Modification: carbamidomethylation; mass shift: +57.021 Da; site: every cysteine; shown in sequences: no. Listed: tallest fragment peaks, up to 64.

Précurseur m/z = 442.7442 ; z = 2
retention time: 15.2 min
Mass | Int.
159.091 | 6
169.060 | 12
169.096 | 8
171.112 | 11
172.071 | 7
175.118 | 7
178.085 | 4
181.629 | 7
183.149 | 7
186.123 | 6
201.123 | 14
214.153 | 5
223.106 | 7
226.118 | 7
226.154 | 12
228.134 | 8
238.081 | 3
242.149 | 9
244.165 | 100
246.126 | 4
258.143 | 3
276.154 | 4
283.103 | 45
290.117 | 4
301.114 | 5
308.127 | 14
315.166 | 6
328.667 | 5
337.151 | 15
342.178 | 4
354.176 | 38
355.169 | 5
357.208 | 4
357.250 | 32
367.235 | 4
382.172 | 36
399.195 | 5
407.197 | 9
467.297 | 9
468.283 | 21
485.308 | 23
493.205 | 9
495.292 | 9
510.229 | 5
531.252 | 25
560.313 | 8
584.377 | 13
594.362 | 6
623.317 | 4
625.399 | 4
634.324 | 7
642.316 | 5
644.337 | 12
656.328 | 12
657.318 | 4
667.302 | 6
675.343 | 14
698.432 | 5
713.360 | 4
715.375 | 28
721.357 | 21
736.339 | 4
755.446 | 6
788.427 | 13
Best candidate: EGNVQLPK
Probability: 0.99
Modifications: none | Molecular formula: C38H65N11O13 | Monoisotopic mass: 883.4763 Da | Matched intensity: 50% | Cleavages seen: 5 of 7 | Protein match: Nucleolar protein NET1 (NET1, P47035) | Protein's organism: Saccharomyces cerevisiae | Measured neutral mass: 883.474 Da | Order not shown by the fragments: G2-N3, P7-K8
Explained peaks: y2 = 244.165, b3-H2O = 283.103, b4-H2O = 382.172, y3 = 357.250, y4 = 485.308, b7-NH3 = 721.357, y4-NH3 = 468.283, y5 = 584.377, b2-H2O = 169.060, y2-H2O = 226.154, QL internal = 242.149, y4-H2O = 467.297, VQ internal = 228.134, GN internal = 172.071, y7 = 755.446, b5-H2O = 510.229, b3 = 301.114, QL-CO internal = 214.153, GNVQ internal = 399.195, b6-H2O = 623.317, NVQ internal = 342.178

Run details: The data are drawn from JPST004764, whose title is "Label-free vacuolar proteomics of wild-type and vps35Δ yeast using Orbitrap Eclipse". Sample species: Saccharomyces cerevisiae. Conditions of this sample: strain: BY4741; material: isolated vacuoles; genotype: vps35 deletion; time: stationary phase. Proteins were proteolysed with trypsin. Setup: Orbitrap Eclipse, HCD.